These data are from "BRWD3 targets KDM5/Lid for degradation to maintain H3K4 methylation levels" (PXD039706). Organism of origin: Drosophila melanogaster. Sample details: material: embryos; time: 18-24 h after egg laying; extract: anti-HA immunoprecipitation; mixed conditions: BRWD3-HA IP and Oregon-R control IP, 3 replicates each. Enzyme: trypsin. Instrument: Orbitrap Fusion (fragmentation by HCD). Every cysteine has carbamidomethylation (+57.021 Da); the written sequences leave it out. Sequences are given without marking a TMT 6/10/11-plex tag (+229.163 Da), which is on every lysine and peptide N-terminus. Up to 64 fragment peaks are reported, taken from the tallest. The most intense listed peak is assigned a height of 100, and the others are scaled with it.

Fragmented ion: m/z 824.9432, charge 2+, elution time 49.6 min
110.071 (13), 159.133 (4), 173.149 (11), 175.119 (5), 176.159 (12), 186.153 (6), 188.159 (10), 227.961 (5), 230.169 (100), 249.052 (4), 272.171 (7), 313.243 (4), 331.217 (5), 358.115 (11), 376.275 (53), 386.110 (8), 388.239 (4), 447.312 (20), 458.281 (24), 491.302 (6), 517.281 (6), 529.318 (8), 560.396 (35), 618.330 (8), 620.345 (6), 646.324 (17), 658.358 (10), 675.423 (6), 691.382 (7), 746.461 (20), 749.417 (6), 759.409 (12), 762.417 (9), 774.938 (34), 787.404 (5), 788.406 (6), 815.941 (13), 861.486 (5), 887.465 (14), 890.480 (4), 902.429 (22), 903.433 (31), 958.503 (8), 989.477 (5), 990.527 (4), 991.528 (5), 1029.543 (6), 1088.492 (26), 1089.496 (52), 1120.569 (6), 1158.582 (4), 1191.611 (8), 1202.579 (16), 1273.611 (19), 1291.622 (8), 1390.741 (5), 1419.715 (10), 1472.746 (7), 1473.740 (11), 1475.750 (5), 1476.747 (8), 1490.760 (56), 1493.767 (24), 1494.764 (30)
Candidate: TGEELQAAEDK
Posterior probability: 99%
Modifications: only the fixed ones
Molecular formula: C64[13C]8H119N15[15N]2O26
Peak annotations: y(1) +K = 376.275 | y(2) +D = 491.302 | y(3) +E = 620.345 | y(4) +A = 691.382 | y(5) +A = 762.417 | y(6) +Q = 890.480 | b(1) +T = 331.217 | b(2) +G = 388.239 | b(3) +E = 517.281 | b(4) +E = 646.324 | b(5) +L = 759.409 | b(6) +Q = 887.465 | b(7) +A = 958.503 | b(8) +A = 1029.543 | b(9) +E = 1158.582 | b(10) +D = 1273.611 | a(4) = 618.330 | prec-H2O^2 = 815.941 | cleaved tag = 230.169